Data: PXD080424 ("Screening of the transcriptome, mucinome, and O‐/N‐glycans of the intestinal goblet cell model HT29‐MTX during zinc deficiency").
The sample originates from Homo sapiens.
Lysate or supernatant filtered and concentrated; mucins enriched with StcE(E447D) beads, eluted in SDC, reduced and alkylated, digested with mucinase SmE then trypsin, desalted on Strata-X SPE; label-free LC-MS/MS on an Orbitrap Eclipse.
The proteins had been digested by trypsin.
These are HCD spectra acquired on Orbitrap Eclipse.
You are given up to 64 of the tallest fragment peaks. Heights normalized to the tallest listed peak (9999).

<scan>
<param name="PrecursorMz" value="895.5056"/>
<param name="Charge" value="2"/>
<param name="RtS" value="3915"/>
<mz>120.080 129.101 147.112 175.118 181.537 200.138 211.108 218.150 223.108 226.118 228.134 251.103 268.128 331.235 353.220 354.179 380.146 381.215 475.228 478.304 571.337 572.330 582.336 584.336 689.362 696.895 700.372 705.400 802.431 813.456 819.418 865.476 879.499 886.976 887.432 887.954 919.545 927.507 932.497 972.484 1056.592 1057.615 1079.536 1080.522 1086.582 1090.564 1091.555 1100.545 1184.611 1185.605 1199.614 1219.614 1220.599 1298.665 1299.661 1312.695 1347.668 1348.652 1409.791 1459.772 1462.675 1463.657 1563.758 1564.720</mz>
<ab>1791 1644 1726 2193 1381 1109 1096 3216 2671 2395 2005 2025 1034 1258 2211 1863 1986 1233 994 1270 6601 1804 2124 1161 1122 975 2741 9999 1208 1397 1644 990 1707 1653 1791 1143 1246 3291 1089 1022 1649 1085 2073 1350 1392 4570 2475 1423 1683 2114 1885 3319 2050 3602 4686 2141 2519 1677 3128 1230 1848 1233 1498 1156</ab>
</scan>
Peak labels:
| m/z | ion |
|---|---|
| 120.080 | imm. F |
| 129.101 | y1-H2O |
| 147.112 | y1 |
| 200.138 | y2-H2O |
| 211.108 | b2 |
| 218.150 | y2 |
| 251.103 | b3-NH3 |
| 268.128 | b3 |
| 331.235 | y3 |
| 353.220 | a4 |
| 354.179 | int(PQQ) |
| 381.215 | b4 |
| 478.304 | y4 |
| 584.336 | y10-NH3++ |
| 696.895 | y12-NH3++ |
| 705.400 | y12++ |
| 813.456 | b15-H2O++ |
| 886.976 | prec-NH3++ |
| 919.545 | y8 |
| 972.484 | b9 |
| 1100.545 | b10 |
| 1199.614 | b11 |
| 1312.695 | b12 |
| 1409.791 | y12 |
| 1459.772 | b13 |
Proposed sequence: IN[Ammonia-loss]GIPQQHTQVLFIAK
P(correct): 60%
Precursor neutral mass: 1788.997 Da